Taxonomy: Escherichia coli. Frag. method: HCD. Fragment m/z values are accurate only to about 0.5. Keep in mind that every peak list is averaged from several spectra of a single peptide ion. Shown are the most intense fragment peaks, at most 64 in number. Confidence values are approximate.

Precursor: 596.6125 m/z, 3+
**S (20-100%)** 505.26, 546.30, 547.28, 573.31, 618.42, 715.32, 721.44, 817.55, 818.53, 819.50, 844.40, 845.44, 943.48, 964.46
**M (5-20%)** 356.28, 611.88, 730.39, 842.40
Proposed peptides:
  EPQC[+57.0215]VDDVLSVDANAR (possible)
Interpreted peaks:
546.30,y5
547.28,y5 M+1
844.40,b7
845.44,y8
943.48,b8